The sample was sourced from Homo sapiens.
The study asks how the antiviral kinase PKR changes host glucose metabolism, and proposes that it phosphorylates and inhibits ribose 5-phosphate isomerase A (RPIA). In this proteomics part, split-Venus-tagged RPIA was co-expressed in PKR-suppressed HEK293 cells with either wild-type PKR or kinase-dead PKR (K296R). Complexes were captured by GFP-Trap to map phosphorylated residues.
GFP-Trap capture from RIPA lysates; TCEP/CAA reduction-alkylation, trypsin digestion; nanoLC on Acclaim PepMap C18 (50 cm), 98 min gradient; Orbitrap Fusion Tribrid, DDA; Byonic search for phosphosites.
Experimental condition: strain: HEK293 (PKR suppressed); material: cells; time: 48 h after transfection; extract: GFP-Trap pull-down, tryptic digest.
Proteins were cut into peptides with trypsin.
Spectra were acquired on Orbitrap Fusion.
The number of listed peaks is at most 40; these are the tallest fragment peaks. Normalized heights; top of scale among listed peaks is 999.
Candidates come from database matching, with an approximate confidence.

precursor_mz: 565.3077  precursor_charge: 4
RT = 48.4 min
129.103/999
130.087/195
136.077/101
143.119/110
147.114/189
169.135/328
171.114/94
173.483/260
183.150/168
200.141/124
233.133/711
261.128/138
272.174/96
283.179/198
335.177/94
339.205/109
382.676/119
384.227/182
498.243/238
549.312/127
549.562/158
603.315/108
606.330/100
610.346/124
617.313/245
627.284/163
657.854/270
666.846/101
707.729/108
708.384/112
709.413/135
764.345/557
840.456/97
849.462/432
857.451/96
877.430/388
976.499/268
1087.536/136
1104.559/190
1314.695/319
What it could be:
* M[Oxidation]ITAKPGKTPIQVLHEYGMK [99%]
Modified residues: oxidation on M1
Chemical formula: C101H168N26O28S2
Theoretical neutral mass: 2257.1963 Da
Matched intensity: 76%
Bonds covered: 12 of 19
Stretches of unproven order: M1-I2, T3-K5, P6-K8, P10-I11, G18-M19
Identified fragments:
129.103/999 y1-H2O
130.087/195 y1-NH3
136.077/101 Y immonium
143.119/110 ?
147.114/189 y1
169.135/328 ?
171.114/94 ?
173.483/260 ?
183.150/168 ?
200.141/124 internal AK
233.133/711 a2
261.128/138 b2
272.174/96 ?
283.179/198 internal KPG
335.177/94 y3
339.205/109 internal PIQ
382.676/119 y6^2+
384.227/182 internal PGKT
498.243/238 y4
549.312/127 parent-CH4SO^4+
549.562/158 parent-CH4SO^4+ iso1
603.315/108 ?
606.330/100 ?
610.346/124 ?
617.313/245 ?
627.284/163 y5
657.854/270 y11^2+
666.846/101 ?
707.729/108 ?
708.384/112 y12^2+
709.413/135 ?
764.345/557 y6
840.456/97 y15-H2O^2+
849.462/432 y15^2+
857.451/96 ?
877.430/388 y7
976.499/268 y8
1087.536/136 y9-NH3
1104.559/190 y9
1314.695/319 y11